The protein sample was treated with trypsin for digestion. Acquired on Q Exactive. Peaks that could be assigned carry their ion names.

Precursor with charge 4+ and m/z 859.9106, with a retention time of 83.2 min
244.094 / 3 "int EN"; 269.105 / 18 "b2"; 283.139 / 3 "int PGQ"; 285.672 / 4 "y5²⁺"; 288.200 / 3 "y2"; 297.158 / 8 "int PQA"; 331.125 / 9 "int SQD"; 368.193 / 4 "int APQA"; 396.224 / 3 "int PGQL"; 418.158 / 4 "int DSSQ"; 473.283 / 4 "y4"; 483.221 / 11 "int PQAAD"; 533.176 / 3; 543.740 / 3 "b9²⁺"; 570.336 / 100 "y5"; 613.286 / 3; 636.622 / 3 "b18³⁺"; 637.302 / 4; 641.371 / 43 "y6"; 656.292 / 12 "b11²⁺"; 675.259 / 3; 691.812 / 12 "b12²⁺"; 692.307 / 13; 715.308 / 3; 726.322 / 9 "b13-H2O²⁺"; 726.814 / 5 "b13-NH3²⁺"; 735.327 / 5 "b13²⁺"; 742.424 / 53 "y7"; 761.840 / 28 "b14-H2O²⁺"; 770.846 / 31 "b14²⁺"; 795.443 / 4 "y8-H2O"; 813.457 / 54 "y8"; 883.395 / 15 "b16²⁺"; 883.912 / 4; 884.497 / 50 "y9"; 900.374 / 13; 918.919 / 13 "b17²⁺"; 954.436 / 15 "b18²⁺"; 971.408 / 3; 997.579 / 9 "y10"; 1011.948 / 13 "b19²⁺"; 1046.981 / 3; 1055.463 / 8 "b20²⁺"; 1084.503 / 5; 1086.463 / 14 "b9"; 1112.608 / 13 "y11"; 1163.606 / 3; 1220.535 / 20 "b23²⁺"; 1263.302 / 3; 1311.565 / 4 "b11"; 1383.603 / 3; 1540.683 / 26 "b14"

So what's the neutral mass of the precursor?
It is 3435.613 Da, since (m/z − 1.00728) × 4 gives that value.

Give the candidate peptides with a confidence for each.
{"MHTDTTRENPQASAPQAADSSQDLAATAPGQLR": 0.99}

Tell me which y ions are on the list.
y2, y4, y5, y6, y7, y8, y9, y10 and y11.

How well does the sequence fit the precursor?
Against the calculated m/z of 859.9091, the error is +1.7 ppm.

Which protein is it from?
Ribonucleoside-diphosphate reductase (nrdA, Q9I4I1), residues 1 to 33.

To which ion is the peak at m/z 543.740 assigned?
You are looking at b9²⁺ at m/z 543.740, which corresponds to the first 9 residues (MHTDTTREN), charge 2+.